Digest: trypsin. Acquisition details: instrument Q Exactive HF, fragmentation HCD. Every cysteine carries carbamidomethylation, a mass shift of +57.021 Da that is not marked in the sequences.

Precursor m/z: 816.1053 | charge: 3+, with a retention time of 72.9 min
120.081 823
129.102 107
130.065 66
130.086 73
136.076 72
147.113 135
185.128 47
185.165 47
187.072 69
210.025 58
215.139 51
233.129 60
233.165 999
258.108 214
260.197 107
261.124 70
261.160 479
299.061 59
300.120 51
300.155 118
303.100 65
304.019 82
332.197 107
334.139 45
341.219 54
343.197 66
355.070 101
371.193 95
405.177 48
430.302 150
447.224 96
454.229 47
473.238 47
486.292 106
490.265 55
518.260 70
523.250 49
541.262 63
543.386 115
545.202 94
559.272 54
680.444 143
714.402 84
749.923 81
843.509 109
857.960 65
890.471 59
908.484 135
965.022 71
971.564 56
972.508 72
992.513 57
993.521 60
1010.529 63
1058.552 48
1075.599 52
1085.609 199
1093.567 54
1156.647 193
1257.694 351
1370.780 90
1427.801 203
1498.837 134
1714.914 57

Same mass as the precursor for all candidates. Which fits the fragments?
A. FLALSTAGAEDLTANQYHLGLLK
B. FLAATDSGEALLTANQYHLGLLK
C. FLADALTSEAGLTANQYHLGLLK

Answer: C, FLADALTSEAGLTANQYHLGLLK.

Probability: 99%
Peaks accounted for:
- y1, 147.113
- y2, 260.197
- y4, 430.302
- y5, 543.386
- y6, 680.444
- y7, 843.509
- y8, 971.564
- y8++, 486.292
- y9, 1085.609
- y10, 1156.647
- y11, 1257.694
- y12, 1370.780
- y13, 1427.801
- y13++, 714.402
- y14, 1498.837
- y14++, 749.923
- y16, 1714.914
- y16++, 857.960
- y17++, 908.484
- y18++, 965.022
- y21++, 1093.567
- b2, 261.160
- b3, 332.197
- b4, 447.224
- b5, 518.260
- y1-H2O, 129.102
- y1-NH3, 130.086
- a2, 233.165
- a5, 490.265
- internal LA, 185.128
- internal AD, 187.072
- internal LT, 215.139
- internal ADA, 258.108
- internal LAD, 300.155
- internal AGLT, 343.197
- internal LADA, 371.193
- F immonium, 120.081
- Y immonium, 136.076